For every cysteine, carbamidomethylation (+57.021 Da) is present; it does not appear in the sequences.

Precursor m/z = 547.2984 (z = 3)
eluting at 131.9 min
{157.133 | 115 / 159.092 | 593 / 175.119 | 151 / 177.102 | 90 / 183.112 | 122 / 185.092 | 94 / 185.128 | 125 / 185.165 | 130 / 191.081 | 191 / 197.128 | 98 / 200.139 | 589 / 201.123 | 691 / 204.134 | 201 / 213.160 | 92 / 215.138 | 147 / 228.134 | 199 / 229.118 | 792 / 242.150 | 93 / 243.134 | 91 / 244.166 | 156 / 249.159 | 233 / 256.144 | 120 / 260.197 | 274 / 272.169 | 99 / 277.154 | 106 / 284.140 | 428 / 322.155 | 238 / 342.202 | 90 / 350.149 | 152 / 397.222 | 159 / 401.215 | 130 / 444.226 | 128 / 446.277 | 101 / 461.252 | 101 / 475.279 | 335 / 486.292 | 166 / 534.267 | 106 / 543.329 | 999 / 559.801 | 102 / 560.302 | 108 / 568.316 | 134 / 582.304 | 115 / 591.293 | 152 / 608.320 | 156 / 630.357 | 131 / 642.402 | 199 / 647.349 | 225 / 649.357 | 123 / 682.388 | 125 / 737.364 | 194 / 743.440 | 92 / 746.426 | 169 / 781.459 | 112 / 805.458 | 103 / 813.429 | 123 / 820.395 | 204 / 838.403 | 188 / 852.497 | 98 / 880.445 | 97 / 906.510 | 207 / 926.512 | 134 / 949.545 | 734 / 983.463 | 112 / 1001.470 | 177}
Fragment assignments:
mz,ion
229.118,b2
949.545,y9
201.123,a2
159.092,Imm-W
475.279,y9 2+
647.349,internal PADLHL
204.134,y2
568.316,y10 2+
781.459,y7
560.302,y10-NH3 2+ isotope
534.267,internal PADLH
559.801,y10-NH3 2+
852.497,y8
342.202,b3
Top hit: VEIYWPADLHLVGK, 0.99
Mass error: -2.2 ppm; Bond coverage: 7 of 13; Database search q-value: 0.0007; From protein: Methionine--tRNA ligase (metG, O67298); Precursor neutral mass: 1638.873 Da; Stretches of unproven order: V1-E2, D8-V12, G13-K14
Further peaks fit a co-eluting peptide: KGFQFETYVPWIK/3 at m/z 548.29, with y2 260.197, y3 446.277, b4 461.252, y4 543.329, b5 608.320, b6 737.364, y6 805.458, b7 838.403, y7 906.510, b8 1001.470

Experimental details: Source organism: Aquifex aeolicus. Cleaved with trypsin. Instrument: Q Exactive; fragmentation: HCD.